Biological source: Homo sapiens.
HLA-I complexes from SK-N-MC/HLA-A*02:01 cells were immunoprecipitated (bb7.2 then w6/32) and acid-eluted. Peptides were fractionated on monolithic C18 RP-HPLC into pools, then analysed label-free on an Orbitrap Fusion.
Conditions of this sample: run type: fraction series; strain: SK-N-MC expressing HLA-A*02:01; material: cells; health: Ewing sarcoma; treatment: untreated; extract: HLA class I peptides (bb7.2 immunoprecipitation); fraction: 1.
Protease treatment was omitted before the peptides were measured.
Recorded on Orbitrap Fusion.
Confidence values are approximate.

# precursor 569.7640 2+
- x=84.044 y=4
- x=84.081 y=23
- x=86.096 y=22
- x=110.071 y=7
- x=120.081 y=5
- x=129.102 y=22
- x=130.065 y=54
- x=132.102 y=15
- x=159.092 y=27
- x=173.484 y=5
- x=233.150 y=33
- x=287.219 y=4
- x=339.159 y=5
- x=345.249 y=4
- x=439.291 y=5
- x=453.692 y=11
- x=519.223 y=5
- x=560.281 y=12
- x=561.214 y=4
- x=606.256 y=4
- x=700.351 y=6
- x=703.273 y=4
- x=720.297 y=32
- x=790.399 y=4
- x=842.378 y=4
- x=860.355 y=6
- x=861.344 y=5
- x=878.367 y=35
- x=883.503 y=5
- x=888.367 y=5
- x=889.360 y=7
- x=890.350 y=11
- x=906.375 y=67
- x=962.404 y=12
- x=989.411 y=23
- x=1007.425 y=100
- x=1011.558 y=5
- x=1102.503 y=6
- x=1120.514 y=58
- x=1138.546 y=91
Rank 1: KQM[Oxidation]DSNWTL
Confidence: near certain, 99%
Chemical formula: C48H75N13O17S; Theoretical neutral mass: 1137.5125 Da; Intensity explained: 50%; Observed mass: 1137.513 Da
Assignments: 84.044: immonium Q-NH3, 84.081: immonium K-NH3, 86.096: immonium L/I, 132.102: y1, 159.092: immonium W, 233.150: y2, 453.692: b7++, 519.223: b4, 606.256: b5, 703.273: b6-NH3, 720.297: b6, 842.378: b7-CH4SO, 888.367: b7-H2O, 906.375: b7, 989.411: b8-H2O, 1007.425: b8